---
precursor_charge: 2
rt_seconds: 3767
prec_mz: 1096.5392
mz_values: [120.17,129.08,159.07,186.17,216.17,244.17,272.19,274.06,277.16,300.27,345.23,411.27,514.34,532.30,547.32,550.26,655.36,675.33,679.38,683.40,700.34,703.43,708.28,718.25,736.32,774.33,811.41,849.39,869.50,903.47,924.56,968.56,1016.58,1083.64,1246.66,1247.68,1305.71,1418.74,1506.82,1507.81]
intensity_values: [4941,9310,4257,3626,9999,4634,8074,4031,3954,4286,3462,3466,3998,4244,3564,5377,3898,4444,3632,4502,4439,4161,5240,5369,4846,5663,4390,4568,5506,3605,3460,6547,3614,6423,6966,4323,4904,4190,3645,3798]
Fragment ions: 129.08 (y1-H2O); 159.07 (Imm-W); 216.17 (a1); 244.17 (b1); 345.23 (b2); 675.33 (b5); 703.43 (y6); 774.33 (b6); 869.50 (b7-H2O); 903.47 (y8); 924.56 (y17++); 1016.58 (y9); 1305.71 (y12); 1418.74 (y13)
Top hit: (cam)-WTTDNVLSSDITVEDQIAK
Estimated probability: 40%
Other contenders: anything else (60%)

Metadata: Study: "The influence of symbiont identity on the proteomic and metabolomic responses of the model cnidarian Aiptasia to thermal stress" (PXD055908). The origin of the sample is Exaiptasia diaphana. Conditions of this sample: material: host tissue fraction (symbionts removed). For digestion, trypsin was used. MS instrument: Orbitrap Fusion Lumos | fragmentation: HCD. Fragments were measured at unit resolution, so match them within 0.5 m/z.